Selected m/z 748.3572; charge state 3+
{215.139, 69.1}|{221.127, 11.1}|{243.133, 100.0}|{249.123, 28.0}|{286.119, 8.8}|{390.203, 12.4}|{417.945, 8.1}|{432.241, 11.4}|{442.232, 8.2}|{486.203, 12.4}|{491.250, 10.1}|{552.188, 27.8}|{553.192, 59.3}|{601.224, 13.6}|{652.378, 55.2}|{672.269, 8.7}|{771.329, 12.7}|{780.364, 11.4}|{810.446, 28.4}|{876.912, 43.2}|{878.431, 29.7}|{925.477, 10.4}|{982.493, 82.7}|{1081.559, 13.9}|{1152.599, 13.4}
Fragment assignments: [(652.378, "y6"), (810.446, "y8"), (925.477, "y9"), (982.493, "y10"), (1081.559, "y11"), (1152.599, "y12"), (876.912, "y18^2"), (243.133, "b2"), (390.203, "b3"), (491.250, "b4"), (215.139, "a2"), (221.127, "internal FT-28"), (249.123, "internal FT"), (286.119, "internal PGM"), (486.203, "internal PGMAE"), (601.224, "internal PGMAED")]
Peptide candidates:
1) LEFTPGMAEDAVGDSAPLSHAK (90%)
Calculated mass: 2242.0576 Da
Mass error: -3.5 ppm
Matched intensity: 74%
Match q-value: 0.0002
From protein: DNA polymerase alpha subunit B (POL12, P38121)
Precursor neutral mass: 2242.050 Da
Residues whose order the peaks leave open: L1-E2, P5-D10, S15-A16, P17-K22

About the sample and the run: Taxonomy: Saccharomyces cerevisiae. Conditions of this sample: strain: BY4741; material: cells; genotype: MAK3-protein A tagged; treatment: bait Mak3p (NatC); extract: IgG affinity purification of translating ribosomes (sel-TRAP). The digesting enzyme was trypsin. Measured on Q Exactive (HCD).